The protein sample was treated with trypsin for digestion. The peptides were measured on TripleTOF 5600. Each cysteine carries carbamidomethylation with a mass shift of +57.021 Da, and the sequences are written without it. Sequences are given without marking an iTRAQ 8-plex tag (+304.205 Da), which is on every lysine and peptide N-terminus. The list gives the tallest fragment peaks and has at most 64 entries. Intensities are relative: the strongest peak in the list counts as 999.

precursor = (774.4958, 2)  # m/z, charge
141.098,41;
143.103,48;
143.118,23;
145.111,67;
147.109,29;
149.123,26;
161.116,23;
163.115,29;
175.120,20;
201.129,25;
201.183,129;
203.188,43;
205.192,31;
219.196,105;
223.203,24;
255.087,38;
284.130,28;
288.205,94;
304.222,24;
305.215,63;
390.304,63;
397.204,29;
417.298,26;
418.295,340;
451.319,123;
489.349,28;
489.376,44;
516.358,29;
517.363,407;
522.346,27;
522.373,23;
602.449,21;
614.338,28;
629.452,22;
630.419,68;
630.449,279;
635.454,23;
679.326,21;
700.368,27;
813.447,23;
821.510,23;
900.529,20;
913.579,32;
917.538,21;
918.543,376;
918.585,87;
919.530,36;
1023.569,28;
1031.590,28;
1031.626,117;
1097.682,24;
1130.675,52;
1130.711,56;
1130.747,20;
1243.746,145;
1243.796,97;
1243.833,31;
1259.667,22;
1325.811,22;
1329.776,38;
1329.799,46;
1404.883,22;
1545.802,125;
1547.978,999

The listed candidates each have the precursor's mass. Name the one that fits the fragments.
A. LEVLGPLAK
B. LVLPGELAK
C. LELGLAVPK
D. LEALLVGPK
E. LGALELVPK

Best fit: B

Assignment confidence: 0.99
Ion assignments: 390.304 a1+; 397.204 int(LPGE); 418.295 b1+; 451.319 y1+; 489.376 a2+; 517.363 b2+; 522.346 y2+; 602.449 a3+; 630.449 b3+; 821.510 y5+; 900.529 y6-H2O+; 913.579 b6+; 918.543 y6+; 1031.626 y7+; 1097.682 b8+; 1130.711 y8+